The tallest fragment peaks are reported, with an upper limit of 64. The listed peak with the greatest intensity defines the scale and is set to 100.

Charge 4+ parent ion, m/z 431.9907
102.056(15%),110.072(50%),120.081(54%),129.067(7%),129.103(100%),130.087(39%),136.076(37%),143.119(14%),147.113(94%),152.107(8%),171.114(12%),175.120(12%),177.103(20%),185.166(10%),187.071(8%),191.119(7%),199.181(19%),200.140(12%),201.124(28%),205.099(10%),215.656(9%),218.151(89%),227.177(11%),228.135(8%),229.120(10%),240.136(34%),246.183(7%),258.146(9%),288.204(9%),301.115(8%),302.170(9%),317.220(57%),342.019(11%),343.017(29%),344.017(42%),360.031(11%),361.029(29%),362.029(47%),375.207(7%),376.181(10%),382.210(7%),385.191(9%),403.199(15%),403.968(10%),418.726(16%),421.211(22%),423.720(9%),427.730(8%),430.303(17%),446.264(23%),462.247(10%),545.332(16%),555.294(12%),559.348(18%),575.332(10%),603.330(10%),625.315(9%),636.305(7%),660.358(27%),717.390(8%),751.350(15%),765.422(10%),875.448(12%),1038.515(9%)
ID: EKYPNHLIGGADLVAK
Reliability: high, 99%
Modified residues: none
Molecular formula: C78H125N21O23
Precursor error: +4.6 ppm
Bonds covered: 9 of 15
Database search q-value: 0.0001
Protein: Large ribosomal subunit protein uL1m (MRPL1, Q04599)
Position in protein: 143-158
Protein's organism: Saccharomyces cerevisiae
Fragment assignments:
102.06: a1
110.07: H immonium
129.07: internal GA
129.10: y1-18
130.09: y1-17
136.08: Y immonium
143.12: internal IG-28
147.11: y1
171.11: internal IG
187.07: internal AD
199.18: internal LI-28
200.14: y2-18
201.12: y2-17
215.66: y4^2
218.15: y2
227.18: internal LI
228.14: internal IGG
229.12: internal DL
240.14: b2-18
258.15: b2
301.12: internal GGAD
317.22: y3
376.18: b6-18^2
385.19: b6^2
403.20: b3-18
421.21: b3
427.73: precursor-17^4
430.30: y4
462.25: internal PNHL
545.33: y5
555.29: b10^2
575.33: internal PNHLI
751.35: b6-18

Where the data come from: The sample analysed here came from Saccharomyces cerevisiae. Sample details: material: mitochondria; genotype: fmp40 deletion; method: Orbitrap Exploris 480, DDA positive mode. The protease used was trypsin. Ion dissociation was performed by HCD.